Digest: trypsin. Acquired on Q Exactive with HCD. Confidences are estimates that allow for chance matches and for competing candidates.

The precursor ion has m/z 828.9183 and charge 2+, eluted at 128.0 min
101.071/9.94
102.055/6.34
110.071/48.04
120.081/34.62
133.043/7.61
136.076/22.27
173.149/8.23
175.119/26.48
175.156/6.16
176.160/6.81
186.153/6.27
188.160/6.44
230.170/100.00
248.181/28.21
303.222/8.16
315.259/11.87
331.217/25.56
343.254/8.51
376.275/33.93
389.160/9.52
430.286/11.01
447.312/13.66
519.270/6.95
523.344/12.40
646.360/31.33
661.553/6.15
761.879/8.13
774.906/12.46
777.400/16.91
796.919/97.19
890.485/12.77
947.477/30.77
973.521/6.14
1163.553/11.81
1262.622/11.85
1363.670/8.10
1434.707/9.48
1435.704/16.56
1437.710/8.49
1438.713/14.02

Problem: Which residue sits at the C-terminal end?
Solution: R (arginine).

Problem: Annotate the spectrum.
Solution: y1 +R 175.119, y4 +IC[Carbamidomethyl]A 519.270, b1 +[TMT6plex]-T 331.217, b2 +V 430.286, b4 +TD 646.360, b5 +M 777.400, b6 +L 890.485, y3-NH3 389.160, y8-CH4SO 947.477, y10-CH4SO 1163.553, y11-CH4SO 1262.622, b7-CH4SO 973.521, a1 303.222, p-CH4SO++ 796.919, imm C(cam) 133.043, intact tag 230.170

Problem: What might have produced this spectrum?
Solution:
- [TMT6plex]-TVTDMLM[Oxidation]TIC[Carbamidomethyl]AR [99%]

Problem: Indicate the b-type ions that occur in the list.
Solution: b1, b2, b4, b5 and b6.